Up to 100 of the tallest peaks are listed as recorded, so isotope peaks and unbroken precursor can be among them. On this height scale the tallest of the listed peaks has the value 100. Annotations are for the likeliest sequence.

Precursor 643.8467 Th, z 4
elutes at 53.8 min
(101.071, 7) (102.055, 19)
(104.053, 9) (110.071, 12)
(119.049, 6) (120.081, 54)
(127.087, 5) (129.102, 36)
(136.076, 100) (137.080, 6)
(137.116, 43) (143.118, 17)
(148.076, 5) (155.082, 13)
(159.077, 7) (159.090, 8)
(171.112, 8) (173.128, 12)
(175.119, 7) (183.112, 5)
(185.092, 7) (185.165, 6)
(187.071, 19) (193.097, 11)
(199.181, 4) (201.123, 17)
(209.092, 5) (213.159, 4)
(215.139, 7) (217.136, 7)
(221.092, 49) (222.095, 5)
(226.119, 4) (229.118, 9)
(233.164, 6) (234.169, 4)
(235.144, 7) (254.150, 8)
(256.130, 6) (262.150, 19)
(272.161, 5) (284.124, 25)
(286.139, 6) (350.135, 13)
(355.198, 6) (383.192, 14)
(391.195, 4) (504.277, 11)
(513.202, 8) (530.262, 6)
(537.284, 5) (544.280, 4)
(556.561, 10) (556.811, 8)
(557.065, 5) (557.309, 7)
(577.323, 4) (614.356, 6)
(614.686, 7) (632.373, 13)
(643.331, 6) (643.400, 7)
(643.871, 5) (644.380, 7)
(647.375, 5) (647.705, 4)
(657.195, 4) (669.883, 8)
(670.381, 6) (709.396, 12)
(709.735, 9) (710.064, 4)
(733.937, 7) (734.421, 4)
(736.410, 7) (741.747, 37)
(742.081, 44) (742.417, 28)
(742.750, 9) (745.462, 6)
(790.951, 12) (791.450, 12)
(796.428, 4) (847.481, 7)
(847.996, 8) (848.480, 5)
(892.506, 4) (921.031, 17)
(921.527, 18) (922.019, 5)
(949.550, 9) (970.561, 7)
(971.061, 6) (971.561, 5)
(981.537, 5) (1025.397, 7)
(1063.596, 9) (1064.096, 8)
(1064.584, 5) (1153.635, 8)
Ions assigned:
m/z 136.076: imm(Y)
m/z 120.081: imm(F)
m/z 221.092: b2
m/z 742.081: y20³⁺ 13C
m/z 741.747: y20³⁺
m/z 742.417: y20³⁺ 13C2
m/z 284.124: internal GEP
m/z 102.055: imm(E)
m/z 262.150: y2
m/z 187.071: internal GE
m/z 921.527: y16²⁺ 13C
m/z 201.123: internal EV-CO
m/z 921.031: y16²⁺
m/z 383.192: internal PGEV
m/z 155.082: internal PG
m/z 632.373: y5
m/z 350.135: b3
m/z 709.396: y19³⁺
m/z 791.450: y14²⁺ 13C
m/z 790.951: y14²⁺
m/z 504.277: y4
m/z 193.097: a2
m/z 556.561: y20⁴⁺
m/z 742.750: y20³⁺ 13C3
m/z 1063.596: y19²⁺
m/z 949.550: y8
m/z 709.735: y19³⁺ 13C
m/z 229.118: internal EV
m/z 1153.635: y10
m/z 556.811: y20⁴⁺ 13C
m/z 669.883: y12²⁺
m/z 1064.096: y19²⁺ 13C
m/z 175.119: y1
m/z 614.686: y16³⁺ 13C
m/z 159.077: internal GE-CO
m/z 970.561: y17²⁺
m/z 733.937: y13²⁺
m/z 847.481: y15²⁺
m/z 137.080: imm(Y) 13C
m/z 286.139: internal GEV
m/z 745.462: y6
m/z 971.061: y17²⁺ 13C
m/z 670.381: y12²⁺ 13C
m/z 614.356: y16³⁺
m/z 530.262: internal PGEVF
m/z 971.561: y17²⁺ 13C2
m/z 222.095: b2 13C
m/z 127.087: internal PG-CO
m/z 557.065: y20⁴⁺ 13C2
m/z 647.375: y17³⁺
m/z 577.323: y10²⁺
m/z 391.195: y3
m/z 647.705: y17³⁺ 13C
m/z 710.064: y19³⁺ 13C2
Best hit: YGEPGEVFINKGKGFGFIKLESR
Estimated confidence: confident, 99%
Chemical formula: C120H182N30O33 | Calculated mass: 2571.3486 Da | Mass error: +3.5 ppm | Bond coverage: 17 of 22 | Protein: Splicing factor, proline- and glutamine-rich (SFPQ, P23246) | Protein positions: 320-342 | Organism: Homo sapiens | Observed mass: 2571.358 Da

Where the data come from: In terms of species, the sample is from Homo sapiens. Sample details: strain: MCF-7; material: cell lysate; method: SILAC, Q Exactive; silac pair: MCF-7 vs MCF-7 control. Peptides were generated by digestion with trypsin. Tandem mass spectra were obtained by HCD.